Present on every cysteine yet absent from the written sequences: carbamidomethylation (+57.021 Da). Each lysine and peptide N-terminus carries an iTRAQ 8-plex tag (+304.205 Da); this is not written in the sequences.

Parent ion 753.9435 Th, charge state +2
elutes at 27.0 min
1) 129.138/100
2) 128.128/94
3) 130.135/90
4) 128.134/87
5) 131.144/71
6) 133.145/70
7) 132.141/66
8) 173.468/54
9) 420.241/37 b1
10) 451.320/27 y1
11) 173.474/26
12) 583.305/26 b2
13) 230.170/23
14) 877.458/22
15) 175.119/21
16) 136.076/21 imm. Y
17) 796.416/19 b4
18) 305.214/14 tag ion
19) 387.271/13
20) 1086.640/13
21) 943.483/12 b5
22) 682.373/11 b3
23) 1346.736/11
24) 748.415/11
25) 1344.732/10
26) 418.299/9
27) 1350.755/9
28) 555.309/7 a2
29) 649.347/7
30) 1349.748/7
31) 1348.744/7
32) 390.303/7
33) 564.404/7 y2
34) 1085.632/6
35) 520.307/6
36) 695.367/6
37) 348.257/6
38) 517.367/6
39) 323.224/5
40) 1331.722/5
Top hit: DYVNFLK [0.99]
Mods: only the fixed ones; Elemental formula: C57[13C]14H111N15[15N]2O18; Calculated mass: 1505.8703 Da; Explained intensity: 17%; Cleavages seen: 6 of 6; Protein match: Phosphoglucomutase 2 (PGM2, P37012); Position in protein: 192-198; Protein's organism: Saccharomyces cerevisiae; Neutral mass: 1505.872 Da; Residues whose order the peaks leave open: none

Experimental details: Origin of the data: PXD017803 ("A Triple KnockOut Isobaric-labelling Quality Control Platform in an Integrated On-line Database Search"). The sample under study is from Saccharomyces cerevisiae. The digestion used trypsin. The data were collected using HCD fragmentation.